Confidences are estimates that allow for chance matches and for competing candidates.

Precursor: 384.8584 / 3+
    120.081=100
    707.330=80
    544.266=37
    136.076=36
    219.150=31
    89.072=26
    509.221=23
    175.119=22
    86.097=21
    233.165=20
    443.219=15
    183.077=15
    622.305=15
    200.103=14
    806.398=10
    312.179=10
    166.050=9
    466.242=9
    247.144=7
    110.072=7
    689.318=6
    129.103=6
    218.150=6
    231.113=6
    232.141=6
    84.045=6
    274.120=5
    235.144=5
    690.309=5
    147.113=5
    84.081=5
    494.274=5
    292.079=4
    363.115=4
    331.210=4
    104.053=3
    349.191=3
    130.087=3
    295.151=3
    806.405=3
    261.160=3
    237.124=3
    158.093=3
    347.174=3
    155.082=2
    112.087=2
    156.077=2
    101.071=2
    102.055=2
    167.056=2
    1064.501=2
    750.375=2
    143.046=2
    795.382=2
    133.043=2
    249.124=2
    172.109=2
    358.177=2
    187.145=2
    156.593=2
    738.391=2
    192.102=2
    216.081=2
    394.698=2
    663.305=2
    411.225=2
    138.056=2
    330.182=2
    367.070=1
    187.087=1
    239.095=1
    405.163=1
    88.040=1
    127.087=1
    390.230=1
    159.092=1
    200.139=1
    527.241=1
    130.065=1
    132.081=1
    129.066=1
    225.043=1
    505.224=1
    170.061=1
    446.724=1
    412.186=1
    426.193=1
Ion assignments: 175.119 y1+ +R, 312.179 y2+ +H, 156.593 y2++, 443.219 y3+ +M, 544.266 y4+ +T, 707.330 y5+ +Y, 806.398 y6+ +V, 200.103 b2+ +AQ, 347.174 b3+ +F, 158.093 y1-NH3+, 295.151 y2-NH3+, 426.193 y3-NH3+, 527.241 y4-NH3+, 689.318 y5-H2O+, 690.309 y5-NH3+, 394.698 y6-H2O++, 1064.501 y8-NH3+, 183.077 b2-NH3+, 172.109 a2+, 219.150 internal FV-CO, 247.144 internal FV, 84.045 imm. Q-NH3, 101.071 imm. Q, 104.053 imm. M, 110.072 imm. H, 112.087 imm. R-NH3, 120.081 imm. F, 136.076 imm. Y
Top candidate: AQFVYTMHR - very strong
PTMs: none
Formula: C52H77N15O13S
Theoretical neutral mass: 1151.5546 Da
Error: -1.1 ppm
Intensity explained: 63%
Cleavages seen: 7 of 8

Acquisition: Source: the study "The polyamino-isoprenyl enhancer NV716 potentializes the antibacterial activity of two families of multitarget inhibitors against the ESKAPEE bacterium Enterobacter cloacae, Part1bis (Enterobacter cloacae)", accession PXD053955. Species: Enterobacter cloacae. Experimental condition: strain: ATCC 23355; material: cell lysate; extract: streptavidin enrichment of click-labelled proteins. Digestion protease: trypsin. The mass spectrometer was Q Exactive Plus. The software merged each recognised isotope cluster into one peak at charge 1.